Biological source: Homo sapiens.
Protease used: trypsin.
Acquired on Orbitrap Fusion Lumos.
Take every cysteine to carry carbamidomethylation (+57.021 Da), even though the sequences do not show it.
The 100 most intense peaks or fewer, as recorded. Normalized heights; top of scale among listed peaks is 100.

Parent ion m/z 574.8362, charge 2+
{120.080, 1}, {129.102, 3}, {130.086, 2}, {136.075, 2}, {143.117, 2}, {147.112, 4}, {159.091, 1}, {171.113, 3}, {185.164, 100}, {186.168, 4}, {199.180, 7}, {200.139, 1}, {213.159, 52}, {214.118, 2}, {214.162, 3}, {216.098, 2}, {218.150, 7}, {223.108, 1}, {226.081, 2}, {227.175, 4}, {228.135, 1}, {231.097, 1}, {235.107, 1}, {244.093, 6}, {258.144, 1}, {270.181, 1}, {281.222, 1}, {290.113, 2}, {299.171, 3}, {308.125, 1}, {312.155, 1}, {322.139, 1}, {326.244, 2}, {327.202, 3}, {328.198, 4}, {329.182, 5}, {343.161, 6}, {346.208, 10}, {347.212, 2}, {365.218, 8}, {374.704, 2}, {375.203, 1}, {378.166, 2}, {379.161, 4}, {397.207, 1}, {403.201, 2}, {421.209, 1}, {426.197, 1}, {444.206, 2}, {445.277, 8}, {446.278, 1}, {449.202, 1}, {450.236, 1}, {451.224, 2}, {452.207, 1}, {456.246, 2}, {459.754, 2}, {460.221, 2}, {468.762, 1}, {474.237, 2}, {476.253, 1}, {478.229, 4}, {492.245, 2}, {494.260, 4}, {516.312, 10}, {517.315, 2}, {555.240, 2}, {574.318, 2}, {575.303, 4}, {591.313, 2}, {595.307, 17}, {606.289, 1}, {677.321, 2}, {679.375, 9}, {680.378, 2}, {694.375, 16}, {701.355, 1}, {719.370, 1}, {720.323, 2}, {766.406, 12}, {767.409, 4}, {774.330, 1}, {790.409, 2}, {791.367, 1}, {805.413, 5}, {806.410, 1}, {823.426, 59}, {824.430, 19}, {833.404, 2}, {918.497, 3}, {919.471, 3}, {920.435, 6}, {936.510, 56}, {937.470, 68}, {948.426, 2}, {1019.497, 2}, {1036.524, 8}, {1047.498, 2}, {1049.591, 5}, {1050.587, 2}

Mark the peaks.
y1 at 147.11, y2 at 218.15, y3 at 346.21, y4 at 445.28, y5 at 516.31, y6 at 679.38, y7 at 766.41, y8 at 823.43, y9 at 936.51, y9^2 at 468.76, y10 at 1049.59, b2 at 213.16, b3 at 326.24, y1-18 at 129.10, y1-17 at 130.09, y2-18 at 200.14, y3-18 at 328.20, y3-17 at 329.18, y7-18^2 at 374.70, y8-18 at 805.41, y9-18 at 918.50, y9-18^2 at 459.75, a2 at 185.16, internal LG-28 at 143.12, internal LG at 171.11, internal LL-28 at 199.18, internal LL at 227.18, internal VQ at 228.14, internal YA at 235.11, internal LGS at 258.14, internal GSY-18 at 290.11, internal AVQ at 299.17, internal GSY at 308.13, internal SYA at 322.14, internal GSYA at 379.16, internal LGSY at 421.21, imm. Y at 136.08, a2 13C at 186.17, b2 13C at 214.16, y3 13C at 347.21, y7-18^2 13C at 375.20, y4 13C at 446.28, y5 13C at 517.32, y6 13C at 680.38, y7 13C at 767.41, y8-18 13C at 806.41, y8 13C at 824.43, y10 13C at 1050.59

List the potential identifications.
VLLGSYAVQAK, 99%